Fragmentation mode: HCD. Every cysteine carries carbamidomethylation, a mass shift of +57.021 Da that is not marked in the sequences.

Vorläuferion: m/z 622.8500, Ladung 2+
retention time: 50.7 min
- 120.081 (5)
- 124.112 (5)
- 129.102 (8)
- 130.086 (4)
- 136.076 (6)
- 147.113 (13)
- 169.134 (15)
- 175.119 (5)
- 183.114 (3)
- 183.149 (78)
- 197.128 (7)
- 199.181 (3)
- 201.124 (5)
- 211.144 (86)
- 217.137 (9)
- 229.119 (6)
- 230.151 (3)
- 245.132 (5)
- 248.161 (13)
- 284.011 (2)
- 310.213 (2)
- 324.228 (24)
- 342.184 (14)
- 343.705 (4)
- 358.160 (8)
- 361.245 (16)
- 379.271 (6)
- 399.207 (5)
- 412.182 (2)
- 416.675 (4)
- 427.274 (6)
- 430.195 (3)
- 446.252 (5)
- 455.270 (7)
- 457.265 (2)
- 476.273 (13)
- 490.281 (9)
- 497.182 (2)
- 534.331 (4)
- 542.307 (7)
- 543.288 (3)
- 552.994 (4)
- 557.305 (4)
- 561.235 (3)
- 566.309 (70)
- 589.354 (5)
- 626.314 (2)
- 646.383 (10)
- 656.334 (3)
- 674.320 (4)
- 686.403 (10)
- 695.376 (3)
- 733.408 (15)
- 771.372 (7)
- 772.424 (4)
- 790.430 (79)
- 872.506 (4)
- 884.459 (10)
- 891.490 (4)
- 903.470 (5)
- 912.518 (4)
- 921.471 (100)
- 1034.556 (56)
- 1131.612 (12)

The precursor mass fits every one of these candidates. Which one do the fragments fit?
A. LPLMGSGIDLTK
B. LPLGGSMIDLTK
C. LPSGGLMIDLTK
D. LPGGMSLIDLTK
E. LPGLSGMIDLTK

Candidate A. Series b and y, matched ions: 16 for A, 13 for B, 11 for C, 11 for D and 11 for E.

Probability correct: 99%
Assignments:
129.102: y1-H2O
130.086: y1-NH3
147.113: y1
183.149: a2
201.124: int ID-CO
211.144: b2
217.137: int LM-CO
229.119: int ID
230.151: y2-H2O
245.132: int LM
248.161: y2
324.228: b3
342.184: int PLM
361.245: y3
399.207: int PLMG
427.274: a4
455.270: b4
476.273: y4
557.305: y11-H2O++
566.309: y11++
589.354: y5
646.383: y6
733.408: y7
772.424: y8-H2O
790.430: y8
884.459: b9
903.470: y9-H2O
921.471: y9
1034.556: y10
1131.612: y11